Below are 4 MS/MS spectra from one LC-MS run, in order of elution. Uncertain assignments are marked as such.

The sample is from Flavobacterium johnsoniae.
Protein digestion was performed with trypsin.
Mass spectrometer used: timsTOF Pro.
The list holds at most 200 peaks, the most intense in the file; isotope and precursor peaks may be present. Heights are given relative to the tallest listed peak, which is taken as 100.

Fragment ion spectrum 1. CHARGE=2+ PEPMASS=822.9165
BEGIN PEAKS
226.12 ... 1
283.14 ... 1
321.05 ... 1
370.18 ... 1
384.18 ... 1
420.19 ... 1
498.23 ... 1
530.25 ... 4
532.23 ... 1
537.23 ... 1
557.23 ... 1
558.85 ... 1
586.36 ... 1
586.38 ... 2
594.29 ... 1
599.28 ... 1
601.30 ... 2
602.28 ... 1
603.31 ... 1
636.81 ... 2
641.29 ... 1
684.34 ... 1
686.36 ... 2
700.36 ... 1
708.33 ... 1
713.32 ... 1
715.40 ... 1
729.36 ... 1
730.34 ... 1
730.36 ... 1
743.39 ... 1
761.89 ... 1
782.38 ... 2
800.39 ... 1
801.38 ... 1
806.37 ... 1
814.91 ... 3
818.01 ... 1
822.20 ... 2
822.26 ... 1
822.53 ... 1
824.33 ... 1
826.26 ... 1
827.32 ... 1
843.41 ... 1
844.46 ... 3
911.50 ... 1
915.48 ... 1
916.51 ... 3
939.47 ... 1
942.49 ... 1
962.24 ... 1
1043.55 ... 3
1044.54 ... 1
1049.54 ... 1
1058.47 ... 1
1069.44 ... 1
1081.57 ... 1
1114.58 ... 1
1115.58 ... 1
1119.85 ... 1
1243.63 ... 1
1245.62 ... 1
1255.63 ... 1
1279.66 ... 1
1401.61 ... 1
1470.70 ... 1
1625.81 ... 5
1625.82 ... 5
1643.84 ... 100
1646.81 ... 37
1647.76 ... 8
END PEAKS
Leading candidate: TGNKEAQAEEALLNR at M+1
Probability: 0.85
Bond coverage: 9 of 14; Residues the ladder does not order: T1-G2, A11-R15
Fragment annotation: 530.25 b5, 586.38 y5, 601.30 b6, 686.36 y12^2, 715.40 y6, 729.36 b7, 730.36 b7 iso1, 743.39 y13^2, 782.38 b8-18, 800.39 b8, 844.46 y7, 915.48 y8, 1043.55 y9, 1058.47 b10, 1114.58 y10, 1115.58 y10 iso1, 1243.63 y11, 1643.84 precursor

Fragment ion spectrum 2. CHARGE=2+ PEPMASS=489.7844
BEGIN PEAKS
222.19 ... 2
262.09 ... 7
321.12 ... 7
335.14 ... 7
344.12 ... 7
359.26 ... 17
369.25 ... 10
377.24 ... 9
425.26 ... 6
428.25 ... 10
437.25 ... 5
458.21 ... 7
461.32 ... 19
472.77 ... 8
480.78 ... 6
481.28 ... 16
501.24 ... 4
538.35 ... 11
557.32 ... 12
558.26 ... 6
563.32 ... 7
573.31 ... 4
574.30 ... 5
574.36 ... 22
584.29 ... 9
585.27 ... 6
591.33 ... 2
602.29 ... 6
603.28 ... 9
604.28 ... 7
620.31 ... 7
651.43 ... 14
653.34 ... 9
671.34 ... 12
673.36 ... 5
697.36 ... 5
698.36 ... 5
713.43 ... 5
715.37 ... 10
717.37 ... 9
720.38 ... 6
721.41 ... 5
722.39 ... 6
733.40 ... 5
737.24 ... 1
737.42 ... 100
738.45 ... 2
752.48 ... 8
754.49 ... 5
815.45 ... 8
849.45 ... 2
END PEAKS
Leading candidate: QIYNTLVK
Probability: 0.95
Bond coverage: 4 of 7; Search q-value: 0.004; Cleavage: one end was not made by the enzyme; Residues the ladder does not order: Q1-I2, N4-T5, V7-K8
Fragment annotation: 359.26 y3, 428.25 internal-NTLV, 480.78 precursor-18^2, 481.28 precursor-17^2, 501.24 b4-18, 557.32 y5-17, 574.36 y5, 602.29 b5-18, 603.28 b5-17, 604.28 b5-17 iso1, 620.31 b5, 715.37 b6-18, 720.38 y6-17, 733.40 b6, 737.42 y6, 815.45 b7-17

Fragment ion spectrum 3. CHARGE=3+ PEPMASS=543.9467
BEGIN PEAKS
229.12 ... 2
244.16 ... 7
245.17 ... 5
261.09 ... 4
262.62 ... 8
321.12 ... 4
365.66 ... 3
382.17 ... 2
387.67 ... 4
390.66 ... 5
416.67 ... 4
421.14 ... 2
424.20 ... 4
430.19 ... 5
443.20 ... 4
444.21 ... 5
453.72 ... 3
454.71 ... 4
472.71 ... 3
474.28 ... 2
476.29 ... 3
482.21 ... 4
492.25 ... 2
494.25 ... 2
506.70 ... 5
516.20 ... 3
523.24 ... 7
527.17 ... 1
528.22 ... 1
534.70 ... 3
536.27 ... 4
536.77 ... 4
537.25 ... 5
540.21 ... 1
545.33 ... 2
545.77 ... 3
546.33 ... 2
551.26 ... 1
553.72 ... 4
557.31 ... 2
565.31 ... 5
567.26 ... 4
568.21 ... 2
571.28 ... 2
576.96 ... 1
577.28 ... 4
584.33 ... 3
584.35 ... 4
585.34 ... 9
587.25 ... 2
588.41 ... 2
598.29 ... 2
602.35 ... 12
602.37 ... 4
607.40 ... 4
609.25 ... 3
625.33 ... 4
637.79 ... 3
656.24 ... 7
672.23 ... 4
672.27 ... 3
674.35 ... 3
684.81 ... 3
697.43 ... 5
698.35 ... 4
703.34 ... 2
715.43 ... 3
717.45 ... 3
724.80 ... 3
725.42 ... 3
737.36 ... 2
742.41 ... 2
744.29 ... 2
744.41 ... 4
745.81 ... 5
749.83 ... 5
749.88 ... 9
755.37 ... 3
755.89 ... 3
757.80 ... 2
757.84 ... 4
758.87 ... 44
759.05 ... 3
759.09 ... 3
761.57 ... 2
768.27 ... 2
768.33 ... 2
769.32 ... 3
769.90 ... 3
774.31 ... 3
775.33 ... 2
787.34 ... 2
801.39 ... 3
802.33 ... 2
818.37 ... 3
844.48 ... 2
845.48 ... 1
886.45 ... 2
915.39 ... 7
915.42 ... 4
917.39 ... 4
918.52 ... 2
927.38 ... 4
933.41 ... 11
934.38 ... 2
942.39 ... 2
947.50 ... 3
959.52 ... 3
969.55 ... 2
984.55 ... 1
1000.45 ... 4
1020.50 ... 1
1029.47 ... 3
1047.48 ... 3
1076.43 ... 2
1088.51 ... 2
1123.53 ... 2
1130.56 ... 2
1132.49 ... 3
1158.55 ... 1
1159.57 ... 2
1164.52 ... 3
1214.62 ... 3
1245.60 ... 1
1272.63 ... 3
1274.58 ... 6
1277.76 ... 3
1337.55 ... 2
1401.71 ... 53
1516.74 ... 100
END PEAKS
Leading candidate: IDGNDRD[-18.0106]FLGTSLPK
Probability: 0.50
Other contenders: IDGND[-18.0106]RDFLGTSLPK (confidence 0.20); ID[-18.0106]GNDRDFLGTSLPK (confidence 0.10)
Fragment annotation (top candidate): 229.12 b2, 244.16 y2, 382.17 b4-18, 443.20 internal-GNDR, 584.33 y6-18, 602.35 y6, 697.43 y7-18, 715.43 y7, 758.87 y14^2, 768.33 b7, 915.39 b8, 959.52 y9, 1401.71 y13, 1516.74 y14

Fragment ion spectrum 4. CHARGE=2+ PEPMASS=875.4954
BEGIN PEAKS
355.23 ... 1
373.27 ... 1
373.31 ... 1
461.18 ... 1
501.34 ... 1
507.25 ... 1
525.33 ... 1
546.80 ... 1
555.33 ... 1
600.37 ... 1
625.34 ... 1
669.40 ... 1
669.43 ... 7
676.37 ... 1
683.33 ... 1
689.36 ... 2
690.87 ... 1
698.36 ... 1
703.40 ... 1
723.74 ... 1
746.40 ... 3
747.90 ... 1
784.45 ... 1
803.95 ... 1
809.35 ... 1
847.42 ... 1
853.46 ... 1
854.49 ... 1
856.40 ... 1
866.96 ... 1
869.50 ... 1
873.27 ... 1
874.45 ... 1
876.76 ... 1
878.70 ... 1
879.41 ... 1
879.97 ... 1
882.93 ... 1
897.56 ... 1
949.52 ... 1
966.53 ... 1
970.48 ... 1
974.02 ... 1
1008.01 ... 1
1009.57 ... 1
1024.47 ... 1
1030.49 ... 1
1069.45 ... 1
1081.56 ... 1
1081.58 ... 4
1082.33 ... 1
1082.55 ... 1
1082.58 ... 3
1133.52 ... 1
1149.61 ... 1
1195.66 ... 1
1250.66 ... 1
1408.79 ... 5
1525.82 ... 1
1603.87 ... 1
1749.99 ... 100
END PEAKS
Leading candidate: LIDGRPSNIDPAQLLK
Probability: 0.90
Bond coverage: 8 of 15; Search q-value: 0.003; Cleavage: one end was not made by the enzyme; Residues the ladder does not order: L1-D3, G4-R5, P6-N8, P11-A12
Fragment annotation: 501.34 y4, 555.33 b5, 625.34 b12^2, 669.43 y6, 689.36 b13^2, 784.45 y7, 853.46 b8, 949.52 b9-17, 966.53 b9, 1081.56 b10, 1081.58 y10-17, 1082.55 b10 iso1, 1082.58 y10-17 iso1, 1195.66 y11, 1408.79 y13, 1603.87 b15, 1749.99 precursor